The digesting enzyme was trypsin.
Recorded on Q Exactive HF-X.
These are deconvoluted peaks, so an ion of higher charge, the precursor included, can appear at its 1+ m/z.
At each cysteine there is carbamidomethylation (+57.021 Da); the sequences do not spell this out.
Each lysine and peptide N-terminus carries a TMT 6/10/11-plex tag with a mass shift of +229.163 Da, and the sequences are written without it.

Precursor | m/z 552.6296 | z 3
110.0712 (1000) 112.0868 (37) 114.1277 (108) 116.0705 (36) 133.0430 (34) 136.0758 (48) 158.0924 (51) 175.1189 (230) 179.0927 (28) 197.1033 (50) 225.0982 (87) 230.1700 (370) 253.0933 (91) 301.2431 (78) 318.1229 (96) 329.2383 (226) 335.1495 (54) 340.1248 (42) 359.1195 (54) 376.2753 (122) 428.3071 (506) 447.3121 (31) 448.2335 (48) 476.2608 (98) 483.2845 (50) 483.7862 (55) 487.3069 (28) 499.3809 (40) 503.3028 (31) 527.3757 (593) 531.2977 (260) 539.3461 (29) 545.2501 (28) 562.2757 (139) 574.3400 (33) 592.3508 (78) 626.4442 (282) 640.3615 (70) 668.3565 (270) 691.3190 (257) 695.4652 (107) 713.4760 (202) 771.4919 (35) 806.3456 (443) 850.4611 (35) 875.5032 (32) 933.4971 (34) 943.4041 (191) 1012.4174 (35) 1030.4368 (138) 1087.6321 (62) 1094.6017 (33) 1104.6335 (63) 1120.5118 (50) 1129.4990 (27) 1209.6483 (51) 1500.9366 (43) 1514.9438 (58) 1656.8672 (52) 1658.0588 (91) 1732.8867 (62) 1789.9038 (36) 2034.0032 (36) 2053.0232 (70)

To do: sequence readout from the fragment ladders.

Charge 3+ and m/z 552.6296 put the neutral mass of the precursor at 1654.867 Da.

The y series goes from the C-terminus, and its starting value is water plus a proton (19.018):
y1 175.1189: +156.1011 = R
y2 335.1495: +160.0306 = C(+57.02)
y3 448.2335: +113.0840 = L/I
y4 562.2757: +114.0422 = N
y5 691.3190: +129.0433 = E
y6 806.3456: +115.0266 = D
y7 943.4041: +137.0585 = H
y8 1030.4368: +87.0327 = S
y9 1129.4990: +99.0622 = V
Mass difference, last y ion to MH+: 526.38 = an unread stretch

b ions: N-terminus first, starting mass one proton (1.007):
b1 329.2383: +328.2310 = V with the terminal +229.16
b2 428.3071: +99.0688 = V
b3 527.3757: +99.0686 = V
b4 626.4442: +99.0685 = V
b5 713.4760: +87.0318 = S
b(n) 1094.6017: +381.1257 = an unread stretch

Assigned peptide VVVVSHDENLCR, theoretical mass 1654.866 Da. The mass differences alone cannot distinguish L from I.

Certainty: 99%
Ions assigned:
* 110.0712 = imm H
* 112.0868 = imm R-NH3
* 133.0430 = imm C(cam)
* 158.0924 = y1-NH3
* 175.1189 = y1
* 197.1033 = internal SH-CO
* 225.0982 = internal SH
* 230.1700 = tag ion
* 253.0933 = internal HD
* 301.2431 = a1
* 318.1229 = y2-NH3
* 329.2383 = b1
* 335.1495 = y2
* 340.1248 = internal SHD
* 359.1195 = internal DEN
* 428.3071 = b2
* 448.2335 = y3
* 483.2845 = b7(2+)
* 483.7862 = b7(2+) isotope
* 499.3809 = a3
* 527.3757 = b3
* 545.2501 = y4-NH3
* 562.2757 = y4
* 626.4442 = b4
* 691.3190 = y5
* 695.4652 = b5-H2O
* 713.4760 = b5
* 806.3456 = y6
* 943.4041 = y7
* 1012.4174 = y8-H2O
* 1030.4368 = y8
* 1094.6017 = b8
* 1129.4990 = y9